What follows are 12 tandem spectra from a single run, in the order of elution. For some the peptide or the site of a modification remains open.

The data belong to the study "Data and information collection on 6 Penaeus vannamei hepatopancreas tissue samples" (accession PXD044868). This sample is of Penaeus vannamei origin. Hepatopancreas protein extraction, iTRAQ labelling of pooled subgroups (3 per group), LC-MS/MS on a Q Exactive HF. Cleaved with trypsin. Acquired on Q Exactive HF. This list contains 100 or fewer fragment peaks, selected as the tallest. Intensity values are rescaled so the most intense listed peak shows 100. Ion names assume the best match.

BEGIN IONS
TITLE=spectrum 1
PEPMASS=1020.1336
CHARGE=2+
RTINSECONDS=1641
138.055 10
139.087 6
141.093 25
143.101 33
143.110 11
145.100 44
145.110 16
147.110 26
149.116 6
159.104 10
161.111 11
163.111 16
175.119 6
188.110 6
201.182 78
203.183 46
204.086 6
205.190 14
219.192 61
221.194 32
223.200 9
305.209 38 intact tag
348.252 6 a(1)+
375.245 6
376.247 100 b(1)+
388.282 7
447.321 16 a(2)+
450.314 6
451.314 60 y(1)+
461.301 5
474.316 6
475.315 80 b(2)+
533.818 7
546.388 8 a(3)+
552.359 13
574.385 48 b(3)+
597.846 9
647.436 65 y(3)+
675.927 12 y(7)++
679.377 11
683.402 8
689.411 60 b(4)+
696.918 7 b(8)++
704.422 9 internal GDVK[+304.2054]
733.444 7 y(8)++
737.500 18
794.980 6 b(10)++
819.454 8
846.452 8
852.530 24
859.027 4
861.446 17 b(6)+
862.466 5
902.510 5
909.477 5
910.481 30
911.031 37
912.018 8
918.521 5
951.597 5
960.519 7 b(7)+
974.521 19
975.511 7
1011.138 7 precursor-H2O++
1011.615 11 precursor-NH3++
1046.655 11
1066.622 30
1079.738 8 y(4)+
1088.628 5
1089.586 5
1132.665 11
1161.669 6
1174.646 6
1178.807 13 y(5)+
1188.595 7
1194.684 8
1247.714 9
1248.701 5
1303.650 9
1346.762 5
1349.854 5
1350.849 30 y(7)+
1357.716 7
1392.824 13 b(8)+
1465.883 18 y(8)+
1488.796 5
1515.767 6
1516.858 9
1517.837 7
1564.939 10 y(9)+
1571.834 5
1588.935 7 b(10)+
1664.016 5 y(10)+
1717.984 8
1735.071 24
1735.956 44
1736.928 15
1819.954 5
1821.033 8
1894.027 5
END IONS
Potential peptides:
1. [+304.2054]-AVVN[+0.9840]GDVK[+304.2054]PVK[+304.2054] - very strong, 99%

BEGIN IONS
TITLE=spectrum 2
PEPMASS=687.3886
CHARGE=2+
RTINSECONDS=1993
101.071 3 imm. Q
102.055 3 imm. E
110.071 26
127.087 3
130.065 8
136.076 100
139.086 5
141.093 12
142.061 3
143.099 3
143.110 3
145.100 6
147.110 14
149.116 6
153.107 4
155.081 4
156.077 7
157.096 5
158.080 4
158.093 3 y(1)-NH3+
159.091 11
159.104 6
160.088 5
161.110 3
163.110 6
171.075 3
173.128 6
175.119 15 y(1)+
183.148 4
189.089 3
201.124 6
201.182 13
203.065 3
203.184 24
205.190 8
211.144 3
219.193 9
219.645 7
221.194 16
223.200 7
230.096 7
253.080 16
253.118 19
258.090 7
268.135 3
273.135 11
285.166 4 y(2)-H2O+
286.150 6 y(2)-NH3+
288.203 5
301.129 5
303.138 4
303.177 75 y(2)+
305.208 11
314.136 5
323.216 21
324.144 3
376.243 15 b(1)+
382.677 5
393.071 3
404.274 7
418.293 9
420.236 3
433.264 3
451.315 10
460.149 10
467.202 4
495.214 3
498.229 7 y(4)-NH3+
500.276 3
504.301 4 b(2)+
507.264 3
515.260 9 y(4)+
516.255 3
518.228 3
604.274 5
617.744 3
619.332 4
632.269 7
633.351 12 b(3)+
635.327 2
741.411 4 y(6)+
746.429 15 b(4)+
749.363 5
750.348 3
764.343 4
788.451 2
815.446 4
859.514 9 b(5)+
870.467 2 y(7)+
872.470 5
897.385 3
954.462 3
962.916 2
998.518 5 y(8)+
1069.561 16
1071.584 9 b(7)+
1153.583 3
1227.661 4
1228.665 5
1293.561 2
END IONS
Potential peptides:
1. [+304.2054]-AQELIPDQR - very strong, 99%

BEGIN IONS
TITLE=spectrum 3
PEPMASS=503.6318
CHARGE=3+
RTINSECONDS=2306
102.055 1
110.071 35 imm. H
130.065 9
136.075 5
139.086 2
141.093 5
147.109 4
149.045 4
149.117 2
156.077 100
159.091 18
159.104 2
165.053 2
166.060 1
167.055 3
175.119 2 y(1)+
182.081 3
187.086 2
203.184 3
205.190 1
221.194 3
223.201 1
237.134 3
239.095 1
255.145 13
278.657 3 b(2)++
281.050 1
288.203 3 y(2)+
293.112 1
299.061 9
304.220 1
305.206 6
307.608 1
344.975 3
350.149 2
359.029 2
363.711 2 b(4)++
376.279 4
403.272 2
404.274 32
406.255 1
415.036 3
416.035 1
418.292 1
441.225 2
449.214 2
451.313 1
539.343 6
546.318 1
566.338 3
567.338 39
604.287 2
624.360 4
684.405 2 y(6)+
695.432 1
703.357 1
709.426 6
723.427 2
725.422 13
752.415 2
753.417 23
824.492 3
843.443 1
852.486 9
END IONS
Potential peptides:
1. [+304.2054]-HNLGVPALDIR - very weak, 25%

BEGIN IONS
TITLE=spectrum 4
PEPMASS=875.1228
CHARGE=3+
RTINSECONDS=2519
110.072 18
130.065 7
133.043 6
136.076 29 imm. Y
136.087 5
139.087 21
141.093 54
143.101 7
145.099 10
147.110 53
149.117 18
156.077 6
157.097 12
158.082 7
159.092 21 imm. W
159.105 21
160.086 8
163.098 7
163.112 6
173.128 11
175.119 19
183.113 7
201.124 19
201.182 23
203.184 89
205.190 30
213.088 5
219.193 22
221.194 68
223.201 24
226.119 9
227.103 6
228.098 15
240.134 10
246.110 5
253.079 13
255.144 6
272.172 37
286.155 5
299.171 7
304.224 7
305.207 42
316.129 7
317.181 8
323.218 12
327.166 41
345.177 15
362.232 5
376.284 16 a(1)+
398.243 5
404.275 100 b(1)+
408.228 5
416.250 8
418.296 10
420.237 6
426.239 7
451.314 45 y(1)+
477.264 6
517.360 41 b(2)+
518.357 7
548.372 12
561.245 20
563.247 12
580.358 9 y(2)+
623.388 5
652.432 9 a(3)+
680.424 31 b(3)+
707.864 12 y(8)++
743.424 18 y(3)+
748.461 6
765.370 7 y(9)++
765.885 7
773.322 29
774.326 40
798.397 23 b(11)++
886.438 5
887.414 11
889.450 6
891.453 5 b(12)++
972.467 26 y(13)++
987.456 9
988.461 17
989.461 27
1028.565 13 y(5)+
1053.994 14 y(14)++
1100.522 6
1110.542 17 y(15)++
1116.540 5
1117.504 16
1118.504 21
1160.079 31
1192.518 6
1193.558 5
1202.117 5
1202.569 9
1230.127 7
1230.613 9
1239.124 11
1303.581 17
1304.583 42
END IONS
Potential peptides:
1. [+304.2054]-VLYPTSEDRDDWVYEK[+304.2054] - very strong, 99%

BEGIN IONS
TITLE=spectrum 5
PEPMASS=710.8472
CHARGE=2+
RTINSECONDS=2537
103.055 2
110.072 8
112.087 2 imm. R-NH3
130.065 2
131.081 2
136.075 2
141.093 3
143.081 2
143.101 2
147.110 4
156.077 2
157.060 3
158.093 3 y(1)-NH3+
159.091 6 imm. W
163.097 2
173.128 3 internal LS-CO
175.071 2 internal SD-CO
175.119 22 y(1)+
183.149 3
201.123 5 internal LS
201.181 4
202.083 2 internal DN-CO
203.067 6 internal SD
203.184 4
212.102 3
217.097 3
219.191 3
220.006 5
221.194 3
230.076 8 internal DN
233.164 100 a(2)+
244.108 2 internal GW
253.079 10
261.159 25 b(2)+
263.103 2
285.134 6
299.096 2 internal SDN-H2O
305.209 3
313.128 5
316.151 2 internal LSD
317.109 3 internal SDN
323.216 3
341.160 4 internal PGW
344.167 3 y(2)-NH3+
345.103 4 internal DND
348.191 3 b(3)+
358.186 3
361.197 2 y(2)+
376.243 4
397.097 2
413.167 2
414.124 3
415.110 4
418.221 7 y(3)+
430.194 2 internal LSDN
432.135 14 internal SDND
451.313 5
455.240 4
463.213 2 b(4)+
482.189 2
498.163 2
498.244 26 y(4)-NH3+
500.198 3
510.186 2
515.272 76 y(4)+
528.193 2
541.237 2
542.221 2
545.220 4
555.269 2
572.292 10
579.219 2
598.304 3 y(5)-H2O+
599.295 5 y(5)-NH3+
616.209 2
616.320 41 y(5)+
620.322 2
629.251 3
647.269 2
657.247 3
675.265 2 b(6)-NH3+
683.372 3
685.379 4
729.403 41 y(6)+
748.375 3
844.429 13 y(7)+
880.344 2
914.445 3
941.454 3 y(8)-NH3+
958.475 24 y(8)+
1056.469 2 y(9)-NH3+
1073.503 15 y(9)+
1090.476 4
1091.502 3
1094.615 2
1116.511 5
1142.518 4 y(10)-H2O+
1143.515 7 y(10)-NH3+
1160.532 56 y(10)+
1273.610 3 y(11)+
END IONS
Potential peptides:
1. FLSDNDITPGWR - very strong, 99%

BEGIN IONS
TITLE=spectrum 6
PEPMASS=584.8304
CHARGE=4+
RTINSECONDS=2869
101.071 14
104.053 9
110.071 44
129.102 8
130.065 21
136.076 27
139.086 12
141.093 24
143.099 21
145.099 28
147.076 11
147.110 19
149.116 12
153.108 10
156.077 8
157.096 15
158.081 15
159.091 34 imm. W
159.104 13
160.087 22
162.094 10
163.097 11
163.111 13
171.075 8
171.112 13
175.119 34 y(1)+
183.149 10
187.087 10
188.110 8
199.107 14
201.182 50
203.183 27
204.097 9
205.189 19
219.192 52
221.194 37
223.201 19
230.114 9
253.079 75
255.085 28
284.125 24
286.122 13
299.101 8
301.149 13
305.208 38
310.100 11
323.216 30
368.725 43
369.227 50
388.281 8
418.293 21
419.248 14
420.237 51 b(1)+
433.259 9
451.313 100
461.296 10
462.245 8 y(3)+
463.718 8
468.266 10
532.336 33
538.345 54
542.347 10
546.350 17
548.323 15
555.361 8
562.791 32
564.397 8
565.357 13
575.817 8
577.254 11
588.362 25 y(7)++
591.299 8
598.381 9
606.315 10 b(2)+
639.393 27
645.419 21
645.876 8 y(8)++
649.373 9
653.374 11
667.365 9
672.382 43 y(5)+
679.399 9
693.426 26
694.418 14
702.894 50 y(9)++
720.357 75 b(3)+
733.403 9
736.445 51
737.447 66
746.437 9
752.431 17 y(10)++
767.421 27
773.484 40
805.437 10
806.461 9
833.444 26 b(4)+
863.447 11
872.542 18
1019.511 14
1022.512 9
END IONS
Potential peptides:
1. [+304.2054]-DWNLVNDAK[+304.2054]PIWTR - very strong, 99%

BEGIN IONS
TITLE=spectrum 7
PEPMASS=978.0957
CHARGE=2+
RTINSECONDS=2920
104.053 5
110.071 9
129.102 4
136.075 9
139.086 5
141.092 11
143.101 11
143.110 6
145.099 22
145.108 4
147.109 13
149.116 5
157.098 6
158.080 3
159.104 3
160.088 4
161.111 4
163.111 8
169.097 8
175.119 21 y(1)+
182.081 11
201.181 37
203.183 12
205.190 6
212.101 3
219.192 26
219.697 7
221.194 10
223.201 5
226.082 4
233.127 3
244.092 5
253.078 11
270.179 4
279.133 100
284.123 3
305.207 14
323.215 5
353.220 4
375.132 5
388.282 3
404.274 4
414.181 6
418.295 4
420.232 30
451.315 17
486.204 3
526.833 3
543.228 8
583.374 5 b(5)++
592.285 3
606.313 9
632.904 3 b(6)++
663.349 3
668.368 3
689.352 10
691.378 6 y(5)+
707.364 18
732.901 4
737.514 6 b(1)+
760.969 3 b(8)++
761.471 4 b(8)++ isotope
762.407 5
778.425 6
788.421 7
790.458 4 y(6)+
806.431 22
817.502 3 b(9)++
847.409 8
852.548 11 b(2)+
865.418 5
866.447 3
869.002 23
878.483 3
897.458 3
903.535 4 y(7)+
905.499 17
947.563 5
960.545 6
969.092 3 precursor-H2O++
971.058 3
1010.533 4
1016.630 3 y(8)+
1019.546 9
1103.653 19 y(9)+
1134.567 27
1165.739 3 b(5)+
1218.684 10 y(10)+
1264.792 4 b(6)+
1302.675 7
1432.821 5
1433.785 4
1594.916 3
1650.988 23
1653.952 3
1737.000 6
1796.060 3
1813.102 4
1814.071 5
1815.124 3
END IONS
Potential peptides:
1. [+304.2054]-K[+304.2054]DSLLVQQLFR - strong, 90%

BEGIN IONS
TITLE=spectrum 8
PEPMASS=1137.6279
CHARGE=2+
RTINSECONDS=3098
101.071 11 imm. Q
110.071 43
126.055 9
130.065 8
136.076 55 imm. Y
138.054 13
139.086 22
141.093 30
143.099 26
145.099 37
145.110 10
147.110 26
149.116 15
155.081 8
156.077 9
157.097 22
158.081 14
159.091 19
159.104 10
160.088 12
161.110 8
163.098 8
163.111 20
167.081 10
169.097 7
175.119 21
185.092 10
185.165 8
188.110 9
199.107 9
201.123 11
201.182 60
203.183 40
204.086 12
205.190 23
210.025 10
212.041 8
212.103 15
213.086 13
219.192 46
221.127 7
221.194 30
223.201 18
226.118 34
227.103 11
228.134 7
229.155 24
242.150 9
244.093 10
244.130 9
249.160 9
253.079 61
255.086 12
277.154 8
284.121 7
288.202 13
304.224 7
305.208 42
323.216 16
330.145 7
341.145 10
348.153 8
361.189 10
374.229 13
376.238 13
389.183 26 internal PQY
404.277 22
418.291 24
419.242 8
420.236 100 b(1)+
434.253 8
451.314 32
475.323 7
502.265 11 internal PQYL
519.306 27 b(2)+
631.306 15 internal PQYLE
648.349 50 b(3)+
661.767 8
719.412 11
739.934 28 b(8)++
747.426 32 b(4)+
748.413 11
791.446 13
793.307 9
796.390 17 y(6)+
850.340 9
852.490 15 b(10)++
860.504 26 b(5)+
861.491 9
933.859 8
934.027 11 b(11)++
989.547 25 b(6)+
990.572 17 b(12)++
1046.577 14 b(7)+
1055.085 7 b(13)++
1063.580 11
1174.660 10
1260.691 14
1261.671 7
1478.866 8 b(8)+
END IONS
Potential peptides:
1. [+304.2054]-DVEVLEGK[+304.2054]PQYLEF - very strong, 99%

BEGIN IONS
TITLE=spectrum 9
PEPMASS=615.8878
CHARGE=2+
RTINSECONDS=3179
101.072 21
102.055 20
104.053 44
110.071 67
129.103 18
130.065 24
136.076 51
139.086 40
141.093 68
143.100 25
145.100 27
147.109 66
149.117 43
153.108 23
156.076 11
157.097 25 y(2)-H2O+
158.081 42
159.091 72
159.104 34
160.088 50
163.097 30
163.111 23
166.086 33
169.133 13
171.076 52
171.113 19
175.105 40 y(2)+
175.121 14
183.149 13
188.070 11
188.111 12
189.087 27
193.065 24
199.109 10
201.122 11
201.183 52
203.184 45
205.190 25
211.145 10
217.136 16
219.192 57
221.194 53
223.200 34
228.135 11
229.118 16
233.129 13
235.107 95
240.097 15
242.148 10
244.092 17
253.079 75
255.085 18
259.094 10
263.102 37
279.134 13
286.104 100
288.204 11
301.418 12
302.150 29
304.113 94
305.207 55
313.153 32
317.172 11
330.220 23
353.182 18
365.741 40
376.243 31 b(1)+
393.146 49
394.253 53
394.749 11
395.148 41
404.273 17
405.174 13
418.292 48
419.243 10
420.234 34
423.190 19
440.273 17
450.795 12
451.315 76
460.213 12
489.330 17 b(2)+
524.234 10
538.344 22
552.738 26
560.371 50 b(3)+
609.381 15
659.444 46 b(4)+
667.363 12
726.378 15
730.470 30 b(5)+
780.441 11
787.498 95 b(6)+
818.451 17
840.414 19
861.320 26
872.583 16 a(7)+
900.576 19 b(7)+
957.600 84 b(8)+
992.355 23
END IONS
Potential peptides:
1. [+304.2054]-ALAVAGLGVVG - strong, 90%

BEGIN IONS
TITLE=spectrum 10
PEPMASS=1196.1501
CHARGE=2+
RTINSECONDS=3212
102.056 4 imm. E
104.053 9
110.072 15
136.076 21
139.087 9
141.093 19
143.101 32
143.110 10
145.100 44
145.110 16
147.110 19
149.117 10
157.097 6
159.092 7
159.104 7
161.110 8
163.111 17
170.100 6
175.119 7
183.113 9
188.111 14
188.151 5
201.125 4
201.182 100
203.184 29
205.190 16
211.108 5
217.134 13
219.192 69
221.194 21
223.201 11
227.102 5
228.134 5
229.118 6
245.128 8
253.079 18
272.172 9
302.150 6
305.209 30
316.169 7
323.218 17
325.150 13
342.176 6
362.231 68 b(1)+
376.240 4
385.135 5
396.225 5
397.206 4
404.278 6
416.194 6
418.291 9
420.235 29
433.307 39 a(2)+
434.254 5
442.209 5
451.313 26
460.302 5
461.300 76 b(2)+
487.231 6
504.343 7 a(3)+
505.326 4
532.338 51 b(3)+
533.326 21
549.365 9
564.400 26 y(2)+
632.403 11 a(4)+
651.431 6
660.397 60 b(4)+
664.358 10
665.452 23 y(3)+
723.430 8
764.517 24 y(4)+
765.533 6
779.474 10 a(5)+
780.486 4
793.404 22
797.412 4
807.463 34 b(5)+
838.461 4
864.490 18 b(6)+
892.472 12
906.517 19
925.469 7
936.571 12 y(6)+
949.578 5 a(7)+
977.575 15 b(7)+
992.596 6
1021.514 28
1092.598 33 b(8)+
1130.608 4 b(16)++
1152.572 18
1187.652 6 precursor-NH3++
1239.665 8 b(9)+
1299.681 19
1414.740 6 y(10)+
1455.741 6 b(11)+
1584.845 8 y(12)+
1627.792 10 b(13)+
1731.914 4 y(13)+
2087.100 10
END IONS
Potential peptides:
1. [+304.2054]-GVAQFGLDFSEGDVTK[+304.2054]L - very strong, 99%

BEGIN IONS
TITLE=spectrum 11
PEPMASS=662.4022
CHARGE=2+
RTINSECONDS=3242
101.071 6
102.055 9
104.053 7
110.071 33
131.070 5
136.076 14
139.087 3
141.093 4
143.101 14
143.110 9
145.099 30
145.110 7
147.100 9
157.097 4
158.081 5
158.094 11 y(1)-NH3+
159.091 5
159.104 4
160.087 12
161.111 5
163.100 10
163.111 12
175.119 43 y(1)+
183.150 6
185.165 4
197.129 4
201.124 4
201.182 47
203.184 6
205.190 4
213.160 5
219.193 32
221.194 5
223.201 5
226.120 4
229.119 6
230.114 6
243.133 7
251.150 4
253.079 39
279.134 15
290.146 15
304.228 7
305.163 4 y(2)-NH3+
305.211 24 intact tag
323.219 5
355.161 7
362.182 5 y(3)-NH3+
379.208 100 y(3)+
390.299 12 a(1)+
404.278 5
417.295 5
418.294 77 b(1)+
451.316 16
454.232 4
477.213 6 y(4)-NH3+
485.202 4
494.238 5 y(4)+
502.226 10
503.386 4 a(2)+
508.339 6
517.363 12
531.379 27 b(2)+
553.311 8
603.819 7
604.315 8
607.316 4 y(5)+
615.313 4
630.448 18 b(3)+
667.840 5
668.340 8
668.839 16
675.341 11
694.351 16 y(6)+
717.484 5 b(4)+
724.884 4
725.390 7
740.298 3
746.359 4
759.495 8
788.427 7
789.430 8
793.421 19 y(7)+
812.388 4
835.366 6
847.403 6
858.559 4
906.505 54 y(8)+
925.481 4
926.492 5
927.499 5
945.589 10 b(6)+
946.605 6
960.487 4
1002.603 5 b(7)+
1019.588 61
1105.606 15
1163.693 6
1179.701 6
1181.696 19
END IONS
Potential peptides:
1. [+304.2054]-ILVSLDGFR - very strong, 99%

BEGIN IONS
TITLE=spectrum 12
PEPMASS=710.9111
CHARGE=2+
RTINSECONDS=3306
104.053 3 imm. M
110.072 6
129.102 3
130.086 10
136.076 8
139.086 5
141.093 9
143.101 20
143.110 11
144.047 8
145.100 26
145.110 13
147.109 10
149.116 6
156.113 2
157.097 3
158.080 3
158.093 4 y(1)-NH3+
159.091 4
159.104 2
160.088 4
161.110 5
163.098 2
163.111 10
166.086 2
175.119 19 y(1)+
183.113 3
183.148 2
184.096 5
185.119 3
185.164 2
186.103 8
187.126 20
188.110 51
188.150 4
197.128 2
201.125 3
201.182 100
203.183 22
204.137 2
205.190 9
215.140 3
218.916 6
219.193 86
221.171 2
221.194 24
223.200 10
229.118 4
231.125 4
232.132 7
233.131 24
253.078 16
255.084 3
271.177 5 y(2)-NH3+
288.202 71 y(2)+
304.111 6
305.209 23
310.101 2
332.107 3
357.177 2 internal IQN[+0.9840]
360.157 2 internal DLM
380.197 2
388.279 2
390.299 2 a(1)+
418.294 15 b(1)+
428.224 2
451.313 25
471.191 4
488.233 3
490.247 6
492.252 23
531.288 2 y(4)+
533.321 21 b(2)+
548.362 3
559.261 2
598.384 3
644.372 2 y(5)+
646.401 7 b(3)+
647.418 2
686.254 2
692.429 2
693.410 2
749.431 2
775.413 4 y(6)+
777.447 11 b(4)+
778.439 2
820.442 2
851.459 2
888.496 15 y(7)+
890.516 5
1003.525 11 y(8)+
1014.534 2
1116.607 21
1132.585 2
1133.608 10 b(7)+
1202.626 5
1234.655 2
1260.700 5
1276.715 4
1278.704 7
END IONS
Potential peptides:
1. [+304.2054]-LDLMIQN[+0.9840]LR - very strong, 98%